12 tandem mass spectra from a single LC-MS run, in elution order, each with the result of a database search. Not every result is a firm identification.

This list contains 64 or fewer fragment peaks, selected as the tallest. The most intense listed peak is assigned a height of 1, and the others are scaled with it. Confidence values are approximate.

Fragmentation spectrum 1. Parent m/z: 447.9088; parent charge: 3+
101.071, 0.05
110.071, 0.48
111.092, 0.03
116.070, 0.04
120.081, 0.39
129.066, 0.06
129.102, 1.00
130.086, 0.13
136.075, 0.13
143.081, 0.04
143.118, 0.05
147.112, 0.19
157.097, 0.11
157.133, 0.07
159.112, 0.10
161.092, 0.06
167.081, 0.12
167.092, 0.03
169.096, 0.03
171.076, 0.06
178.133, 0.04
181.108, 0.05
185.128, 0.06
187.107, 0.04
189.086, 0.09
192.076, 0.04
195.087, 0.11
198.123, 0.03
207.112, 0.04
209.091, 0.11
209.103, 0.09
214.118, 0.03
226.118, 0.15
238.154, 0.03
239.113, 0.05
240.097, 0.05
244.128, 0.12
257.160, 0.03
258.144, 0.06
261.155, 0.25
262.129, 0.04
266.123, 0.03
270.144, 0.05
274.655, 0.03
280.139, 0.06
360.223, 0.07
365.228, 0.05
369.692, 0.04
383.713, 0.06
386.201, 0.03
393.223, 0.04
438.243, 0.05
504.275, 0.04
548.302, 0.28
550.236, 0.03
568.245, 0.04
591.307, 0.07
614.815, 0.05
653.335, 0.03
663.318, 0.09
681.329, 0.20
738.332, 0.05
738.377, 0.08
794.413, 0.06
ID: IAAHGSSGITSVNK
Confidence in the match: very high
Elemental formula: C56H96N18O20
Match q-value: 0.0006
Neutral mass: 1340.705 Da
Order not shown by the fragments: A3-H4, G5-G8, T10-S11
What each peak is:
147.112,y1
261.155,y2
360.223,y3
548.302,y5
274.655,y5++
614.815,y13++
185.128,b2
393.223,b4
681.329,b8
794.413,b9
129.102,y1-H2O
130.086,y1-NH3
244.128,y2-NH3
238.154,b3-H2O
663.318,b8-H2O
157.133,a2
365.228,a4
653.335,a8
258.144,SGI internal
266.123,AHG internal
280.139,AAH internal
110.071,Imm-H

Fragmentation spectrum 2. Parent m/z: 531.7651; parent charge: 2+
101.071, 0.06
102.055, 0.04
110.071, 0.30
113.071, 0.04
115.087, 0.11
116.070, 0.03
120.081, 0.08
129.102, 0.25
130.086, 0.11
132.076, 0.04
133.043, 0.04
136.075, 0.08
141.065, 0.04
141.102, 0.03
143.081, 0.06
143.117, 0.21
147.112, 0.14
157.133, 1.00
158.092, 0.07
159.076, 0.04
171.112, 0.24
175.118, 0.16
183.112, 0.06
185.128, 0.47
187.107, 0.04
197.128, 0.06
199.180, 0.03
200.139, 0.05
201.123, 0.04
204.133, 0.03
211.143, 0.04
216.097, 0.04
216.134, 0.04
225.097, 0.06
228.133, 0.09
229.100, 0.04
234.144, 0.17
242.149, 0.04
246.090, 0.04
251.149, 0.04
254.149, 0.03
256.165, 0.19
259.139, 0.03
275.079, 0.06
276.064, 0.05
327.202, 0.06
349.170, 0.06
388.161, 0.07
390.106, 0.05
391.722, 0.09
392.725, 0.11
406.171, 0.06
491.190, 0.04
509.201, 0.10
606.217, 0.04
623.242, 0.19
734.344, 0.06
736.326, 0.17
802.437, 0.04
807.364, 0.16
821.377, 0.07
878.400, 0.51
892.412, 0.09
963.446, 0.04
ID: AIAALNC[Carbamidomethyl]DSK
Confidence in the match: very high
Elemental formula: C43H75N13O16S
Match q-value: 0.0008
Neutral mass: 1061.516 Da
Order not shown by the fragments: A1-I2
What each peak is:
147.112,y1
234.144,y2
349.170,y3
509.201,y4
623.242,y5
736.326,y6
807.364,y7
878.400,y8
185.128,b2
256.165,b3
327.202,b4
129.102,y1-H2O
130.086,y1-NH3
216.134,y2-H2O
491.190,y4-H2O
606.217,y5-NH3
157.133,a2
115.087,AA-CO internal
143.081,AA internal
200.139,LN-CO internal
228.133,LN internal
275.079,NC[Carbamidomethyl] internal
276.064,C[Carbamidomethyl]D internal
388.161,LNC[Carbamidomethyl] internal
390.106,NC[Carbamidomethyl]D internal
133.043,Imm-C(cam)

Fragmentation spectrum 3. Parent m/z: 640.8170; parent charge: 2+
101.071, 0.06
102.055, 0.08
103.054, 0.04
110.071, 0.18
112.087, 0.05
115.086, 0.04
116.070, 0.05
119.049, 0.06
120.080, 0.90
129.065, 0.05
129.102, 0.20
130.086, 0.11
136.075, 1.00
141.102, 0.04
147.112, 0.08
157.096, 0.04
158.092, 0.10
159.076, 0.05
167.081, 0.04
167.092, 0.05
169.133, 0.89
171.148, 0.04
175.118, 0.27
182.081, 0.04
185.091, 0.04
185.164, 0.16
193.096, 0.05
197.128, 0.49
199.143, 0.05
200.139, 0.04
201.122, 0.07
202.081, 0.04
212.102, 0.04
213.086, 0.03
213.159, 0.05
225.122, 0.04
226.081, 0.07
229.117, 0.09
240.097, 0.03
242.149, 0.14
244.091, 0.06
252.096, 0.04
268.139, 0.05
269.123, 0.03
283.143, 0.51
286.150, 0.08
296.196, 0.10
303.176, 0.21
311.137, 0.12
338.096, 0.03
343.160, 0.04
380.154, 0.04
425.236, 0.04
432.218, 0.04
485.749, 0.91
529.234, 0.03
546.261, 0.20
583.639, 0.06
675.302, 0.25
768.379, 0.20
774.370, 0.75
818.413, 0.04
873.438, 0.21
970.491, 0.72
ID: FYPVVENEQR
Confidence in the match: very high
Elemental formula: C58H85N15O18
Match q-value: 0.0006
Neutral mass: 1279.619 Da
Order not shown by the fragments: F1-Y2
What each peak is:
175.118,y1
303.176,y2
432.218,y3
546.261,y4
675.302,y5
774.370,y6
873.438,y7
970.491,y8
485.749,y8++
311.137,b2
158.092,y1-NH3
286.150,y2-NH3
529.234,y4-NH3
283.143,a2
169.133,PV-CO internal
171.148,VV-CO internal
197.128,PV internal
199.143,VV internal
201.122,VE-CO internal
226.081,EN-H2O internal
229.117,VE internal
244.091,EN internal
296.196,PVV internal
343.160,VEN internal
425.236,PVVE internal
101.071,Imm-Q
102.055,Imm-E
112.087,Imm-R-NH3
120.080,Imm-F
136.075,Imm-Y

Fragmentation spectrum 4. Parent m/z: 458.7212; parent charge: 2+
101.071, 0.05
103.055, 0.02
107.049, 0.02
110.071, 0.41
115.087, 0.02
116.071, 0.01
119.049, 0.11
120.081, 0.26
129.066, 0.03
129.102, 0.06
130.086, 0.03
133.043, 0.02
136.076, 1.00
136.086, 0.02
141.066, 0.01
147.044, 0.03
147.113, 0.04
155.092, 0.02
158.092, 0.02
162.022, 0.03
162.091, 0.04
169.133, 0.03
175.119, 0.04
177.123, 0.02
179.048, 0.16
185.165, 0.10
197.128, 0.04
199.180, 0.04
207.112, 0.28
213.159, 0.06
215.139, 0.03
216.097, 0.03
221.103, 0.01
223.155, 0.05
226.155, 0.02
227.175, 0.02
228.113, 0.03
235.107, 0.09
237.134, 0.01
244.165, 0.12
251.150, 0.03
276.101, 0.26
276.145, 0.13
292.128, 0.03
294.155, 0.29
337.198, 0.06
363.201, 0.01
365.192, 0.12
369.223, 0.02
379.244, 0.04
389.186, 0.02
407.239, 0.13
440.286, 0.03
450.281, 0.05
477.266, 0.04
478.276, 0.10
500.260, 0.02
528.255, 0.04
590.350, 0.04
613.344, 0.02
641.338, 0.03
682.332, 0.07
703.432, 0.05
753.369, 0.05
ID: YAGVHIPC[Carbamidomethyl]
Confidence in the match: very high
Elemental formula: C41H61N11O11S
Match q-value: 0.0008
Neutral mass: 915.428 Da
Order not shown by the fragments: V4-H5
What each peak is:
179.048,y1
276.101,y2
389.186,y3
682.332,y6
753.369,y7
235.107,b2
292.128,b3
528.255,b5
641.338,b6
207.112,a2
500.260,a5
613.344,a6
101.071,AG-CO internal
129.066,AG internal
223.155,HI-CO internal
237.134,VH internal
251.150,HI internal
294.155,GVH internal
365.192,AGVH internal
407.239,GVHI internal
110.071,Imm-H
133.043,Imm-C(cam)
136.076,Imm-Y

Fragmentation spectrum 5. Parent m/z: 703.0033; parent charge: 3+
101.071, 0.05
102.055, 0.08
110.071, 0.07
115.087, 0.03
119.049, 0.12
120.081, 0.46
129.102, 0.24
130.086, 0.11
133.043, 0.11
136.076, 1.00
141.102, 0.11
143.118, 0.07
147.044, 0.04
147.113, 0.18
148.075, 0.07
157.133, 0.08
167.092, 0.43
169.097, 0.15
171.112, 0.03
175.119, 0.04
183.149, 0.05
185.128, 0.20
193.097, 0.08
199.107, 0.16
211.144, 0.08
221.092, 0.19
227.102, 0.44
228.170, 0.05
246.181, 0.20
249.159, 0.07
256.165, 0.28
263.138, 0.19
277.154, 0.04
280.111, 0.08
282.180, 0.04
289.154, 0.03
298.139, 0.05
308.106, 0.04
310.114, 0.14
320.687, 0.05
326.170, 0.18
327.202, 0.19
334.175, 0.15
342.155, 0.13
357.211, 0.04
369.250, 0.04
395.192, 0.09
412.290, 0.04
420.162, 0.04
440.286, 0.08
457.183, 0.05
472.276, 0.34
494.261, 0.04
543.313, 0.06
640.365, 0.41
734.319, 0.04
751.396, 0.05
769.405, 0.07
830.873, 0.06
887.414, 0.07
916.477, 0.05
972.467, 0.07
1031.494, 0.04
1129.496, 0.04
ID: YGLLFH[Carbamidomethyl]DQC[Carbamidomethyl]FEPAPEVK
Confidence in the match: moderate
Neutral mass: 2105.988 Da
What each peak is:
147.113,y1
246.181,y2
472.276,y4
543.313,y5
640.365,y6
320.687,y6++
769.405,y7
916.477,y8
830.873,y13++
887.414,y14++
972.467,y16++
221.092,b2
334.175,b3
1031.494,b8
734.319,b11++
129.102,y1-H2O
130.086,y1-NH3
228.170,y2-H2O
357.211,y3-H2O
751.396,y7-H2O
193.097,a2
141.102,PA-CO internal
143.118,GL-CO internal
169.097,PA internal
171.112,GL internal
199.107,EP-CO internal
227.102,EP internal
280.111,C[Carbamidomethyl]F-CO internal
298.139,EPA internal
308.106,C[Carbamidomethyl]F internal
310.114,H[Carbamidomethyl]D internal
326.170,PEV internal
342.155,FH[Carbamidomethyl] internal
395.192,EPAP internal
457.183,FH[Carbamidomethyl]D internal
494.261,PAPEV internal
101.071,Imm-Q
102.055,Imm-E
110.071,Imm-H
120.081,Imm-F
133.043,Imm-C(cam)
136.076,Imm-Y

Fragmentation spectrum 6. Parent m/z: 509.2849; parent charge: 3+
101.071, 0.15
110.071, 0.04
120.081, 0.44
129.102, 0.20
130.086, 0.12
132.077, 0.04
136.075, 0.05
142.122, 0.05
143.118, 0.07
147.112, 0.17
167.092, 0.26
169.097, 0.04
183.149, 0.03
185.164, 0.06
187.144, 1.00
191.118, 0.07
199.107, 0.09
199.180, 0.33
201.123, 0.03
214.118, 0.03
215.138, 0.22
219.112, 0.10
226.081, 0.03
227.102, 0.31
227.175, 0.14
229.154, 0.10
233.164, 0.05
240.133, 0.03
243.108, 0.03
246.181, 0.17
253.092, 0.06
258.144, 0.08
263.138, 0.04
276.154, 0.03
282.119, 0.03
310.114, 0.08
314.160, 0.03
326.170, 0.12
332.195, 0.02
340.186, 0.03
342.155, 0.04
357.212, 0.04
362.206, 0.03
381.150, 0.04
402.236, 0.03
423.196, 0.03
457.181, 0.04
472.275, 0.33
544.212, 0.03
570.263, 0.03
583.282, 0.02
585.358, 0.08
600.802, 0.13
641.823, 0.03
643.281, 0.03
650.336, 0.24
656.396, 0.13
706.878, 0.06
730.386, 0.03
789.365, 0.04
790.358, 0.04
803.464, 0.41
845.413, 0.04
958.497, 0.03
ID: LLVNQLDH[Carbamidomethyl]FIEK
Confidence in the match: moderate
Neutral mass: 1524.833 Da
What each peak is:
147.112,y1
276.154,y2
730.386,y5
845.413,y6
958.497,y7
600.802,y9++
650.336,y10++
706.878,y11++
227.175,b2
129.102,y1-H2O
130.086,y1-NH3
258.144,y2-H2O
641.823,y10-NH3++
199.180,a2
423.196,LDH[Carbamidomethyl] internal
457.181,DH[Carbamidomethyl]F internal
570.263,LDH[Carbamidomethyl]F internal
101.071,Imm-Q
110.071,Imm-H
120.081,Imm-F

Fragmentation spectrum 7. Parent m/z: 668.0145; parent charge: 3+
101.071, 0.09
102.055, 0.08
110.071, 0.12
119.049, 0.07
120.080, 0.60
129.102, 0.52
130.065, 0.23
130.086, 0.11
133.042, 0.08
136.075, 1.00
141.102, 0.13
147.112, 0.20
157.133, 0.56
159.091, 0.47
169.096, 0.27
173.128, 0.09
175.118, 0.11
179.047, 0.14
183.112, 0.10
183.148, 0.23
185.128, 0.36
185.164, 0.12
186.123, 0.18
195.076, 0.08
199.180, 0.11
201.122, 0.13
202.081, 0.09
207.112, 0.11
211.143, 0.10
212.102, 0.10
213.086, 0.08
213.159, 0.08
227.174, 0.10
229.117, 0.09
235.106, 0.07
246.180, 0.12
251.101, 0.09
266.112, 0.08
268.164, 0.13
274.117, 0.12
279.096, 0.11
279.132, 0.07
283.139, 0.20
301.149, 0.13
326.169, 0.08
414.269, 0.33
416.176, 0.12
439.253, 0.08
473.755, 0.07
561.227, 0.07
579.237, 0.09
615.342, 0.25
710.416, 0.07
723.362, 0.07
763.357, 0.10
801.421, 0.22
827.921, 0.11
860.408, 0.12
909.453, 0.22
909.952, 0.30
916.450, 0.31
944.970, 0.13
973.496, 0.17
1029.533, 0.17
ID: LAYDGKDPILDWSNPAVK
Confidence in the match: very high
Elemental formula: C92H140N22O28
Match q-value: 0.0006
Neutral mass: 2001.022 Da
Order not shown by the fragments: D4-D7, S13-N14, P15-A16
What each peak is:
147.112,y1
246.180,y2
414.269,y4
615.342,y6
801.421,y7
916.450,y8
1029.533,y9
827.921,y15++
909.453,y16++
944.970,y17++
185.128,b2
763.357,b7
860.408,b8
973.496,b9
129.102,y1-H2O
130.086,y1-NH3
157.133,a2
141.102,PA-CO internal
169.096,PA internal
183.148,PI-CO internal
186.123,GK internal
199.180,IL-CO internal
201.122,LD-CO internal
202.081,SN internal
207.112,AY-CO internal
211.143,PI internal
212.102,NP internal
213.086,DP internal
227.174,IL internal
229.117,LD internal
235.106,AY internal
251.101,YD-CO internal
268.164,PAV internal
274.117,WS internal
279.096,YD internal
283.139,NPA internal
301.149,DGK internal
326.169,DPI internal
416.176,DGKD internal
439.253,DPIL internal
136.075,Imm-Y
159.091,Imm-W
909.952,y16++ iso1

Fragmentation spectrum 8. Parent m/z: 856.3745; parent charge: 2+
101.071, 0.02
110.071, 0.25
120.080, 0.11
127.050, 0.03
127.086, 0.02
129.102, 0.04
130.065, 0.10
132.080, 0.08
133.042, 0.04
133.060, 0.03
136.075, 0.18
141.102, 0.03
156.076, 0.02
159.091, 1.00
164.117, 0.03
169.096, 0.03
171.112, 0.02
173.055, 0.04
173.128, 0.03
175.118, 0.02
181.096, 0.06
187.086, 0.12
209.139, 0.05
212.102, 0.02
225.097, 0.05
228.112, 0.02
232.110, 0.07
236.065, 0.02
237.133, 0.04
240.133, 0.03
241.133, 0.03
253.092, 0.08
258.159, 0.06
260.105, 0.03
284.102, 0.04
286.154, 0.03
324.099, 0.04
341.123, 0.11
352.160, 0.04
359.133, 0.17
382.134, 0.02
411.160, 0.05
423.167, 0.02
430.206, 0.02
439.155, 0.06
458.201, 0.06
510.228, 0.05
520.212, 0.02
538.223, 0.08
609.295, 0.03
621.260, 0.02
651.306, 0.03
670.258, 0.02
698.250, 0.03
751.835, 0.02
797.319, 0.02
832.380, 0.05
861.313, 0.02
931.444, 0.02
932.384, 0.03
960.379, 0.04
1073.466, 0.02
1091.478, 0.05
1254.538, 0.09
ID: GDWVYC[Carbamidomethyl]VGEDHVLY
Confidence in the match: high
Elemental formula: C78H106N18O24S
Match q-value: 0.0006
Neutral mass: 1710.734 Da
Order not shown by the fragments: G1-D2, G8-Y14
What each peak is:
832.380,y7
931.444,y8
1091.478,y9
1254.538,y10
173.055,b2
359.133,b3
458.201,b4
621.260,b5
1073.466,y9-H2O
341.123,b3-H2O
430.206,a4
209.139,HV-CO internal
225.097,DH-CO internal
232.110,C[Carbamidomethyl]V-CO internal
237.133,HV internal
253.092,DH internal
258.159,WV-CO internal
260.105,C[Carbamidomethyl]V internal
286.154,WV internal
324.099,YC[Carbamidomethyl] internal
352.160,DHV internal
382.134,EDH internal
423.167,VYC[Carbamidomethyl] internal
439.155,GEDH internal
110.071,Imm-H
133.042,Imm-C(cam)
136.075,Imm-Y
159.091,Imm-W

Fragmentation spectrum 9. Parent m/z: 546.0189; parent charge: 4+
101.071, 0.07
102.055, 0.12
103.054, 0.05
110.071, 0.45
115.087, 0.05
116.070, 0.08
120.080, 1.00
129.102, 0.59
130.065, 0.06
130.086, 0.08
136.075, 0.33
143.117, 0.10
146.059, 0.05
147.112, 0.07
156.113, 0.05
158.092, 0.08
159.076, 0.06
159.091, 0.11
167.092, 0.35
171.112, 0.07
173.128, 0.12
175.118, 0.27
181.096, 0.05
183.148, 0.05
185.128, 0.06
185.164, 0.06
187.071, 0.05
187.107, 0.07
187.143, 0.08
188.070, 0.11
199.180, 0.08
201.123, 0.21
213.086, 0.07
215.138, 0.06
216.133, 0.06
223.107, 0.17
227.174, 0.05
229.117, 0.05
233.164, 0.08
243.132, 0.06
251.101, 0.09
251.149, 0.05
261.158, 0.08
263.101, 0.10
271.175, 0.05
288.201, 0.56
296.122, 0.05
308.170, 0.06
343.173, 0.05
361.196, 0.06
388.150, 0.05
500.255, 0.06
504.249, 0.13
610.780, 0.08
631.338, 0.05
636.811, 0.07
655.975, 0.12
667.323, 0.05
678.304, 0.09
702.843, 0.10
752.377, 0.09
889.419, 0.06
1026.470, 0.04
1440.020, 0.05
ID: SKFDAEVALH[Carbamidomethyl]HEEVEDLR
Confidence in the match: low
Lower-ranked matches: SKFDAEVALHH[Carbamidomethyl]EEVEDLR (very low)
The doubt is over which residue is modified.
Neutral mass: 2180.046 Da
What each peak is (first sequence):
175.118,y1
288.201,y2
631.338,y5
889.419,y7
1026.470,y8
610.780,y9++
667.323,y10++
702.843,y11++
752.377,y12++
655.975,y16+++
216.133,b2
678.304,b6
158.092,y1-NH3
271.175,y2-NH3
143.117,VA-CO internal
159.076,DA-CO internal
171.112,VA internal
185.128,AL internal
187.071,DA internal
201.123,EV-CO internal
229.117,EV internal
263.101,FD internal
308.170,LH[Carbamidomethyl] internal
102.055,Imm-E
110.071,Imm-H
120.080,Imm-F

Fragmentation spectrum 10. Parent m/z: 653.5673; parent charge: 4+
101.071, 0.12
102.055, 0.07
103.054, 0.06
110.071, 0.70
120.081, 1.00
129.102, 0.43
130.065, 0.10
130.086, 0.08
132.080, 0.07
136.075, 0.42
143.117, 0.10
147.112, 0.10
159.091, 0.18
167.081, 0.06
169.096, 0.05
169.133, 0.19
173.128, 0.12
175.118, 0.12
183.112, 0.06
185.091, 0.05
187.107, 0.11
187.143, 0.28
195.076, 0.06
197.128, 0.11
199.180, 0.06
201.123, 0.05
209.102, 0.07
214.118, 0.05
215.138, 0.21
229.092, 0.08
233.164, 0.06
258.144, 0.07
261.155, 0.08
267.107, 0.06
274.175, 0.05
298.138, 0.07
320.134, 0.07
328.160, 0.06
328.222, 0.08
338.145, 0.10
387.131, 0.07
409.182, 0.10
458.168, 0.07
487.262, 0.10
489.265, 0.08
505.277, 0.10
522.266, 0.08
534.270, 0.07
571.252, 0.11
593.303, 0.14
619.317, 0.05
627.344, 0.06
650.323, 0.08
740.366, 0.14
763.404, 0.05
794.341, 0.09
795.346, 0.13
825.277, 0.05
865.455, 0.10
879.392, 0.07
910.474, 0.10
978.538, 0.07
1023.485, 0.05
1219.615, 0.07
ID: EAHALAFLGLPDHEC[Carbamidomethyl]GELYQSPR selected as M+1
Confidence in the match: very high
Elemental formula: C115H172N32O36S
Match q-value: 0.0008
Neutral mass: 2610.240 Da (M+1 peak)
Order not shown by the fragments: E1-H3, P11-E17, Q20-P22
What each peak is:
175.118,y1
487.262,y4
650.323,y5
763.404,y6
794.341,y13++
879.392,y15++
338.145,b3
409.182,b4
522.266,b5
593.303,b6
740.366,b7
910.474,b9
320.134,b3-H2O
102.055,a1
167.081,SP-H2O internal
185.091,SP internal
209.102,AH internal
267.107,HE internal
101.071,Imm-Q
110.071,Imm-H
120.081,Imm-F
136.075,Imm-Y

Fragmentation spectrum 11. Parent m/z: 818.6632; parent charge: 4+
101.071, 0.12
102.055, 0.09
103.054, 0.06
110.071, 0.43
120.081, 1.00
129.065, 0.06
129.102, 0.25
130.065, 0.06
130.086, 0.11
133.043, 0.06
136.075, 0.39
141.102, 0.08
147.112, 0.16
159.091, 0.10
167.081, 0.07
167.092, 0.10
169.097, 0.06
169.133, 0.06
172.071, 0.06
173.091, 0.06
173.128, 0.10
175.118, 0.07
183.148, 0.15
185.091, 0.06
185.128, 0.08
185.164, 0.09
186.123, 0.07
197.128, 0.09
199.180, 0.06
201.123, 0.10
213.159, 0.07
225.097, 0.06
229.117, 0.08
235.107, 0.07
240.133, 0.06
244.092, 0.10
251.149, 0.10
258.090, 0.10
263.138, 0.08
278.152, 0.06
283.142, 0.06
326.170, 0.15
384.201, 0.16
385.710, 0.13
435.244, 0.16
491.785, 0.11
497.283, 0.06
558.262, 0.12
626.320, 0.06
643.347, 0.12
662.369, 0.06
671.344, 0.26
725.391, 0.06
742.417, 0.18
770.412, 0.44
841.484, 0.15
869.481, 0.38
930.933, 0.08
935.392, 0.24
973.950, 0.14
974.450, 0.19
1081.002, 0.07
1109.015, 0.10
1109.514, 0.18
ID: RNETGIVVLAGNVSPIDVYSHIPC[Carbamidomethyl]IC[Carbamidomethyl]EEK selected as M+2
Confidence in the match: high
Elemental formula: C141H229N39O46S2
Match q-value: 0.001
Neutral mass: 3270.624 Da (M+2 peak)
Order not shown by the fragments: R1-G5, G11-V13, S14-I22, P23-E28
What each peak is:
147.112,y1
935.392,y7
973.950,y16++
1109.015,y19++
558.262,b5
671.344,b6
770.412,b7
385.710,b7++
869.481,b8
435.244,b8++
491.785,b9++
662.369,b13++
129.102,y1-H2O
130.086,y1-NH3
643.347,a6
742.417,a7
841.484,a8
326.170,PID internal
102.055,Imm-E
110.071,Imm-H
133.043,Imm-C(cam)
136.075,Imm-Y
974.450,y16++ iso1
1109.514,y19++ iso1

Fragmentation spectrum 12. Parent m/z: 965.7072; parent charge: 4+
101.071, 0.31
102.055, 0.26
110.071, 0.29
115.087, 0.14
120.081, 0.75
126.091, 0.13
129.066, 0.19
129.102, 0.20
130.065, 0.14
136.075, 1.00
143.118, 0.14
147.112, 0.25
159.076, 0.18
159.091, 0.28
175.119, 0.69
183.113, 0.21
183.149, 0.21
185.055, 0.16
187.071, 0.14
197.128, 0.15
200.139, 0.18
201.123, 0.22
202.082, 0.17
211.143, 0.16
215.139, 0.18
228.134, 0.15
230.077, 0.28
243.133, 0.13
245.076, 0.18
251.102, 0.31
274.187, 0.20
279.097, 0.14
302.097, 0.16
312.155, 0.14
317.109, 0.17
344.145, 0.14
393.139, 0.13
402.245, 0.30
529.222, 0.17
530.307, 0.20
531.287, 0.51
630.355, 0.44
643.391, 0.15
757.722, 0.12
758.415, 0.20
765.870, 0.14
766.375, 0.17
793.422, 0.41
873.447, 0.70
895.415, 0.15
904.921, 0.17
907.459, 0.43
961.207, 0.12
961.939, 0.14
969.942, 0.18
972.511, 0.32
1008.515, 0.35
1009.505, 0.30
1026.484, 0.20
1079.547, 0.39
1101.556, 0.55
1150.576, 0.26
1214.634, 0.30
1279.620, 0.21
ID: RPLYIDDVELSNDYDEIGEDNIEAATNYVEQVR selected as M+2
Confidence in the match: very high
Elemental formula: C166H253N43O63
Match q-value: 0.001
Neutral mass: 3858.800 Da (M+2 peak)
Order not shown by the fragments: R1-Y4, S11-D13, Y14-D15, E16-I22
What each peak is:
175.119,y1
274.187,y2
402.245,y3
531.287,y4
630.355,y5
793.422,y6
907.459,y7
1008.515,y8
1079.547,y9
1150.576,y10
1279.620,y11
530.307,b4
643.391,b5
758.415,b6
873.447,b7
972.511,b8
1101.556,b9
1214.634,b10
765.870,b13++
904.921,b15++
895.415,y16-H2O++
159.076,GE-CO internal
183.113,LS-H2O internal
183.149,PL-CO internal
187.071,GE internal
200.139,NI-CO internal
201.123,LS internal
202.082,SN internal
211.143,PL internal
215.139,EL-CO internal
228.134,NI internal
230.077,ND internal
243.133,EL internal
245.076,DE internal
251.102,DY-CO internal
279.097,DY internal
302.097,GED internal
317.109,SND internal
344.145,IDD internal
393.139,NDY internal
101.071,Imm-Q
102.055,Imm-E
136.075,Imm-Y
766.375,b13++ iso1

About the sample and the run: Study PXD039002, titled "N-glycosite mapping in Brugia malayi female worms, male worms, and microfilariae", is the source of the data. The analysed material came from Brugia malayi. Digestion: trypsin. The instrument in this experiment was Q Exactive; ions were fragmented by HCD.